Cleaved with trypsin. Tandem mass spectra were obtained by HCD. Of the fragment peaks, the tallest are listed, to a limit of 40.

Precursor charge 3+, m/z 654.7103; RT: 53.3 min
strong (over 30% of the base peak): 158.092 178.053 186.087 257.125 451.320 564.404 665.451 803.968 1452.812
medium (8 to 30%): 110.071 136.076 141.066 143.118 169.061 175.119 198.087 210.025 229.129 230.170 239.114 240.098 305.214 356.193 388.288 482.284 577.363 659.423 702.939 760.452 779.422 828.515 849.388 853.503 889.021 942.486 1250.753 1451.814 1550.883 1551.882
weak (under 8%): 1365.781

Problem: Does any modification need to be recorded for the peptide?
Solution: Yes, the peptide is modified: a TMTpro tag on K9 and a TMTpro tag on K13.

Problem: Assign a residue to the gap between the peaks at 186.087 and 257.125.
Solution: Peak-to-peak difference 71.038; matches alanine (A), residue mass 71.037.

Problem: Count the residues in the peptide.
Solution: Length: 13 residues.

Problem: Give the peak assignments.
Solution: y1 +K[+304.2071] (451.320) | y2 +I (564.404) | y3 +T (665.451) | y4 +Y (828.515) | y6++ +GK[+304.2071] (659.423) | y7++ +S (702.939) | y8++ +D (760.452) | y9++ +S (803.968) | y10++ +V (853.503) | y11++ +A (889.021) | b2 +NA (186.087) | b3 +A (257.125) | b4 +V (356.193) | b2-NH3 (169.061) | b3-H2O (239.114) | b3-NH3 (240.098) | a2 (158.092) | a3 (229.129) | int(SGK[+304.2071]) (577.363) | immonium Y (136.076) | intact tag (305.214)

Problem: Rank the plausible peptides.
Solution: NAAVSDSGK[+304.2071]YTIK[+304.2071] - 99%

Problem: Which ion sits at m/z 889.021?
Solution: The peak at m/z 889.021 is the ion y11++, which here means the last 11 residues (AVSDSGKYTIK), charge 2+.

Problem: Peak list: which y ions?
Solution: y1, y2, y3, y4, y6, y7, y8, y9, y10 and y11.

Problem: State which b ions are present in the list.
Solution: b2, b3 and b4.